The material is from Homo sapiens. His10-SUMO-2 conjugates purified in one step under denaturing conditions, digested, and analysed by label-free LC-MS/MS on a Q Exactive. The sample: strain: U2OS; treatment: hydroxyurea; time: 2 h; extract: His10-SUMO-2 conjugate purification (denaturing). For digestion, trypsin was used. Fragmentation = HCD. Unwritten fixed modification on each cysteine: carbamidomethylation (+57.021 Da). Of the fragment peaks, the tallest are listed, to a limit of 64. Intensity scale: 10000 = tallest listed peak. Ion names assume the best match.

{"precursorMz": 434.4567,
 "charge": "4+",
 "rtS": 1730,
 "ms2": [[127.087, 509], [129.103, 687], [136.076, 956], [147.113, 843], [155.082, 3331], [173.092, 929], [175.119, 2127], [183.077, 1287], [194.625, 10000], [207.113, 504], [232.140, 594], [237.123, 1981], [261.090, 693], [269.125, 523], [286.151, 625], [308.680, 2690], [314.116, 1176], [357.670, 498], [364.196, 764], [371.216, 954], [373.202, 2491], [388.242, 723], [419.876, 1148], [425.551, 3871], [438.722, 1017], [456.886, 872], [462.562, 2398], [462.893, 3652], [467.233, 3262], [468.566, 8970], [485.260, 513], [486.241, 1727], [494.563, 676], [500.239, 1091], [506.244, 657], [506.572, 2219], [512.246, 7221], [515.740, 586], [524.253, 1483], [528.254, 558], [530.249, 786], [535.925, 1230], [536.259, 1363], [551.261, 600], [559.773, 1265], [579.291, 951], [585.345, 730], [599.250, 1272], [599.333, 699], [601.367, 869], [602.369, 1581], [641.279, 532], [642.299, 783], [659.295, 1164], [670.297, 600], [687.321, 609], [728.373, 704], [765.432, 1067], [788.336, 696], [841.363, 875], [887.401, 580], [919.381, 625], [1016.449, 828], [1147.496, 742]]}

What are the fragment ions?
y1 +R at 175.119, y3 +GR at 388.242, y3++ at 194.625, y5++ +LD at 308.680, y6++ +E at 373.202, y7++ +M at 438.722, y8++ +G at 467.233, y9++ +N at 524.253, y10++ +A at 559.773, y11+++ +R at 425.551, y12+++ +E at 468.566, y13+++ +M at 512.246, y14+++ +A at 535.925, y3-NH3 at 371.216, y4-H2O at 485.260, y4-NH3 at 486.241, y5-NH3 at 599.333, y6-NH3 at 728.373, y6-H2O++ at 364.196, y9-NH3++ at 515.740, y10-NH3++ at 551.261, b2-H2O at 183.077, b3-H2O at 314.116, b6-H2O at 670.297, b8-H2O at 841.363, a2 at 173.092, ME internal at 261.090, ER internal at 286.151, y14+++ M+1 at 536.259

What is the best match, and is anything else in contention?
EAMERANGMELDGRR
Est. probability: 99%

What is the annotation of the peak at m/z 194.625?
The ion y3++ accounts for m/z 194.625: the last 3 residues (GRR), charge 2+.

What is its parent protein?
Transformer-2 protein homolog alpha (TRA2A, Q13595), residues 175 to 189.

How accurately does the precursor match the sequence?
Theory gives m/z 434.4557; the error is then +2.3 ppm.

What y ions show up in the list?
y1, y3, y5, y6, y7, y8, y9, y10, y11, y12, y13 and y14.